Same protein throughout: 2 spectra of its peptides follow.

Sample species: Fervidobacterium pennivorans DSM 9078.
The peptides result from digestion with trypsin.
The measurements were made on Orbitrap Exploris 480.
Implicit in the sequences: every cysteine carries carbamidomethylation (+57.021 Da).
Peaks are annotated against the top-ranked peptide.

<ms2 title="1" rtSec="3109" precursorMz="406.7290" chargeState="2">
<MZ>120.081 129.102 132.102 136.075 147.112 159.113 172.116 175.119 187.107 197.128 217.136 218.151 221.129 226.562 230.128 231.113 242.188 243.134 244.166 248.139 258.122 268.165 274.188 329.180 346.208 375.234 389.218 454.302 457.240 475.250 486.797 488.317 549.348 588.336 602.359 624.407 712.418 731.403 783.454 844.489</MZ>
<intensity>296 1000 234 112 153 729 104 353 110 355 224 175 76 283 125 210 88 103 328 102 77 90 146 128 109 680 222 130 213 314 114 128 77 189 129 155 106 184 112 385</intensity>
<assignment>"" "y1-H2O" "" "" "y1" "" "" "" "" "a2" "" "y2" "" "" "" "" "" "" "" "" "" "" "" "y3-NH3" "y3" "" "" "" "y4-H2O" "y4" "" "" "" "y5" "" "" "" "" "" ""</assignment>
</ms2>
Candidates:
- [Gln->pyro-Glu]-QLLEQAK, probability 99%
Likely also present: MLKLENITVR (3+, m/z 406.24): 175.119 y1, 274.188 y2, 375.234 y3, 488.317 y4, 602.359 y5, 731.403 y6, 844.489 y7

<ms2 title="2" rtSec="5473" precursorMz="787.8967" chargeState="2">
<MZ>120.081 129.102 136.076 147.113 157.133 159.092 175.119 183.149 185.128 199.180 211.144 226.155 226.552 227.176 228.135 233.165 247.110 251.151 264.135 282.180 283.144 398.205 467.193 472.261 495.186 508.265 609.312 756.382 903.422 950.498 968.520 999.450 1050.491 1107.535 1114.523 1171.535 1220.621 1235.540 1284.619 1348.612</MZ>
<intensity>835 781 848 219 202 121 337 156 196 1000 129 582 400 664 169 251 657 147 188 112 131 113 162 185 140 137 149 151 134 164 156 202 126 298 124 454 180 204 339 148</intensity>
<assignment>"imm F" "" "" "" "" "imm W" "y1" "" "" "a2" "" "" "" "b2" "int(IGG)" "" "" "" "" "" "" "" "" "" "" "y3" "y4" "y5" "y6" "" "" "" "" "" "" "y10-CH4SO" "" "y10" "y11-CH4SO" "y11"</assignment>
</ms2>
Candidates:
- IIIGGAM[Oxidation]M[Oxidation]FTFWR, probability 99%

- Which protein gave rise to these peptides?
  Phosphoglycerate kinase (pgk, H9UA74).

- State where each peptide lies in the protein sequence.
  IIIGGAMMFTFWR (215-227), QLLEQAK (248-254).

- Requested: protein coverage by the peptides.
  In residues: 20 of 399, or 5%.